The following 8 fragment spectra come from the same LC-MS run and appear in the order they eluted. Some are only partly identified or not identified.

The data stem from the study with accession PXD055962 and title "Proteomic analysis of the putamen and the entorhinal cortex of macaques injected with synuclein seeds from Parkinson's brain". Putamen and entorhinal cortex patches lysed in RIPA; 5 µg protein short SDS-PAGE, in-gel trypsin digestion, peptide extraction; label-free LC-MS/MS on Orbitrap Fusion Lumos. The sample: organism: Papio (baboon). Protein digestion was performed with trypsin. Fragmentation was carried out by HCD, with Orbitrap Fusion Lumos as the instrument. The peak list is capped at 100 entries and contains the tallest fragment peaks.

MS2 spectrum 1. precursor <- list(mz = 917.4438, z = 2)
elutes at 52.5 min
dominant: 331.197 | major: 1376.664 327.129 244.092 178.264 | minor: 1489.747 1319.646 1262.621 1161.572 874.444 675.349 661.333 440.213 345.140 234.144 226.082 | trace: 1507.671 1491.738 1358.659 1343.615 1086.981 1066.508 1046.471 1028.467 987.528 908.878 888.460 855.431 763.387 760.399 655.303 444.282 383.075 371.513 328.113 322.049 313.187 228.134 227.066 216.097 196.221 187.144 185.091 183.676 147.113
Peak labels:
- 147.113: y1
- 234.144: y2
- 331.197: y3
- 444.282: y4
- 661.333: y6
- 760.399: y7
- 874.444: y8
- 987.528: y9
- 1161.572: y10
- 1262.621: y11
- 1319.646: y12
- 1376.664: y13
- 1489.747: y14
- 244.092: b2
- 345.140: b3
- 313.187: y3-H2O
- 1358.659: y13-H2O
- 226.082: b2-H2O
- 227.066: b2-NH3
- 327.129: b3-H2O
- 328.113: b3-NH3
- 440.213: b4-H2O
- 655.303: b7-H2O
- 216.097: a2
- 185.091: int(PS)
- 228.134: int(LN)
ID: NETLGGTC[Propionamide]LNVGC[Carbamidomethyl]IPSK - 0.90
Monoisotopic mass: 1832.8761 Da
Bonds covered: 14 of 16

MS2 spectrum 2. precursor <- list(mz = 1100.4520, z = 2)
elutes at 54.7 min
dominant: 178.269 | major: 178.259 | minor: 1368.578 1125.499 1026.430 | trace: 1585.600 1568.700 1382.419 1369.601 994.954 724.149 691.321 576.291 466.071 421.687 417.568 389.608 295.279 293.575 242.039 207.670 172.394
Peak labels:
- 576.291: y5
- 691.321: y6
- 1026.430: y9
- 1125.499: y10
- 1368.578: y12
- 1568.700: y14
ID: EDEEESLNEVGYDDIGGC[Carbamidomethyl]R[Methyl] - 0.20 or EDEEESLNEVGYDD[Methyl]IGGC[Carbamidomethyl]R - 0.20
The peaks do not settle the modification site.

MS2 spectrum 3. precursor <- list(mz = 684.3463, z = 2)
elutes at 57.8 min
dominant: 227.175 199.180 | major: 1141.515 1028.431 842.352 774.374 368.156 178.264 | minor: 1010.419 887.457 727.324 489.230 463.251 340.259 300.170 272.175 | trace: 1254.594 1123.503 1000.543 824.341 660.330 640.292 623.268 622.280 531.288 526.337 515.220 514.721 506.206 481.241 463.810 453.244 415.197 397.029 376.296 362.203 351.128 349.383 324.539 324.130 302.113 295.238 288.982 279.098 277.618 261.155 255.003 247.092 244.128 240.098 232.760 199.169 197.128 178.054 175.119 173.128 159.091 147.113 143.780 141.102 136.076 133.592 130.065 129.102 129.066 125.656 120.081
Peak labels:
- 175.119: y1
- 531.288: y4
- 660.330: y5
- 774.374: y6
- 887.457: y7
- 1000.543: y8
- 368.156: b3
- 481.241: b4
- 240.098: b2-NH3
- 351.128: b3-NH3
- 453.244: a4
ID: QQQ[Ammonia-loss]LLNEENLR - 0.30 or QQ[Ammonia-loss]QLLNEENLR - 0.30 or Q[Ammonia-loss]QQLLNEENLR - 0.10
The peaks do not settle the modification site.

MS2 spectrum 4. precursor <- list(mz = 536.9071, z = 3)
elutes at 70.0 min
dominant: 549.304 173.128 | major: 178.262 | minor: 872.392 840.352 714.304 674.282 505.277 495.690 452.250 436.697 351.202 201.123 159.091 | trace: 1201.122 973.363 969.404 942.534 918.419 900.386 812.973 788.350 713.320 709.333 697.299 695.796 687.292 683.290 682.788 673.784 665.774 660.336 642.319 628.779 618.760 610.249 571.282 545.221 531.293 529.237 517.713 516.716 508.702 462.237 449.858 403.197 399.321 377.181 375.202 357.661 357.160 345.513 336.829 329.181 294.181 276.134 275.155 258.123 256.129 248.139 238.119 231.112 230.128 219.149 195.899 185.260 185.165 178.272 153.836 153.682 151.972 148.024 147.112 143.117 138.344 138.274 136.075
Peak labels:
- 147.112: y1
- 294.181: y2
- 351.202: y3
- 452.250: y4
- 549.304: y5
- 275.155: y5(2+)
- 709.333: y6
- 201.123: b2
- 329.181: b3
- 714.304: b6
- 900.386: b7
- 531.293: y5-H2O
- 508.702: y8-H2O(2+)
- 695.796: y11-H2O(2+)
- 173.128: a2
- 872.392: a7
- 238.119: int(PTG-H2O)
- 248.139: int(QF-CO)
- 256.129: int(PTG)
- 276.134: int(QF)
- 375.202: int(QFV)
- 403.197: int(PTGF)
- 545.221: int(WC[Carbamidomethyl]PT)
- 159.091: W immonium
ID: SIQFVDWC[Carbamidomethyl]PTGFK plus an aluminium ion in place of three protons (+23.958 Da), site not determined - 0.90

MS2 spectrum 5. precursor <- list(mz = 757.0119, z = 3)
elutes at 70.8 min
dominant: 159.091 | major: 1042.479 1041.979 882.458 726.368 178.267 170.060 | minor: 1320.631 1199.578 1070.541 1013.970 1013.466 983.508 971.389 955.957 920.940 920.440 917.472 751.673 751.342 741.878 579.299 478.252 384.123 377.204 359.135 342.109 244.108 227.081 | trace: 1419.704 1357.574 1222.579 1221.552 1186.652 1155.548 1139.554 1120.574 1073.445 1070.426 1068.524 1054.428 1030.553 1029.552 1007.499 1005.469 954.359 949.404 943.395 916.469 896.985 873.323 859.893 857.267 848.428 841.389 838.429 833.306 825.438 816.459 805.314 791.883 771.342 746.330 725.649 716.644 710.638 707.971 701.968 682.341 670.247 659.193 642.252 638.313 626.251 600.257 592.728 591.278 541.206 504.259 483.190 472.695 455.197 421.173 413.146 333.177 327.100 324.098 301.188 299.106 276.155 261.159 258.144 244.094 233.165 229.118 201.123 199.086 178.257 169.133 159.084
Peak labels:
- 276.155: y2
- 377.204: y3
- 478.252: y4
- 579.299: y5
- 726.368: y6
- 825.438: y7
- 882.458: y8
- 983.508: y9
- 1070.541: y10
- 1221.552: y11
- 1320.631: y12
- 1419.704: y13
- 791.883: y14(2+)
- 920.440: y17(2+)
- 955.957: y18(2+)
- 1013.466: y19(2+)
- 1041.979: y20(2+)
- 244.108: b2
- 359.135: b3
- 949.404: b9
- 258.144: y2-H2O
- 751.342: p-NH3(3+)
- 244.094: int(GDA)
- 421.173: int(GAEY)
- 159.091: W immonium
- 751.673: p-NH3(3+)+i
- 920.940: y17(2+)+i
- 1013.970: y19(2+)+i
- 1042.479: y20(2+)+i
ID: WGDAGAEYVVESTGVFTTTEK and a sodium ion in place of a proton (+21.982 Da), position not fixed by the fragments - 0.90

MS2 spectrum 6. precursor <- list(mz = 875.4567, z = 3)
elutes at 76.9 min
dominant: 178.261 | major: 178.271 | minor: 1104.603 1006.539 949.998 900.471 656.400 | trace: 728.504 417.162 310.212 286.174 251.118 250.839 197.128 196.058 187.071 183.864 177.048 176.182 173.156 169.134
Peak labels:
- 656.400: y6
- 900.471: y17(2+)
- 949.998: y18(2+)
- 1006.539: y19(2+)
- 1104.603: y21(2+)
- 187.071: b2
- 417.162: b4
- 310.212: int(PVI)
ID: GEETPVIVGSALC[Carbamidomethyl]ALEGRD[Methyl]PELGLK - 0.15 or GEETPVIVGSALC[Carbamidomethyl]ALE[Methyl]GRDPELGLK - 0.10 or GEETPVIVGSALC[Carbamidomethyl]ALEGR[Methyl]DPELGLK - 0.10
The peaks do not settle the modification site.

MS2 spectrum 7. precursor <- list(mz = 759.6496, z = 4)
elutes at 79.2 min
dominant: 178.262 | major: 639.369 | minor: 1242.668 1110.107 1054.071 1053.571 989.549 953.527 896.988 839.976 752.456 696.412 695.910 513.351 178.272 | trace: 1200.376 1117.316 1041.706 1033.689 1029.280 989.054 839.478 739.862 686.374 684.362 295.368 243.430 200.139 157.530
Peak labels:
- 513.351: y4
- 639.369: y11(2+)
- 695.910: y12(2+)
- 752.456: y13(2+)
- 839.478: y14(2+)
- 896.988: y15(2+)
- 953.527: y16(2+)
- 989.054: y17(2+)
- 1053.571: y18(2+)
- 1110.107: y19(2+)
- 696.412: y12(2+)+i
- 989.549: y17(2+)+i
- 1054.071: y18(2+)+i
ID: DGNASGTTLLEALDC[Propionamide]ILPPTRPTDKPLR - 0.40

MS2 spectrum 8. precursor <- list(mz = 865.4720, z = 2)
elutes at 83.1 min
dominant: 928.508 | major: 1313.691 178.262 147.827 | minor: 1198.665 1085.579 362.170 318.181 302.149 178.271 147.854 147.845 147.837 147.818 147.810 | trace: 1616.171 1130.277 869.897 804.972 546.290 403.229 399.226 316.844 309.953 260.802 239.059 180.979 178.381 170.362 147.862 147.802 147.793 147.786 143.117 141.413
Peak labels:
- 546.290: y4
- 1085.579: y9
- 1198.665: y10
- 318.181: b3
- 1313.691: b12
- 143.117: a2
ID: AVFVDLEPTVID[Methyl]EIR - 0.20 or AVFVDLEPTVIDE[Methyl]IR - 0.15
The peaks do not settle the modification site.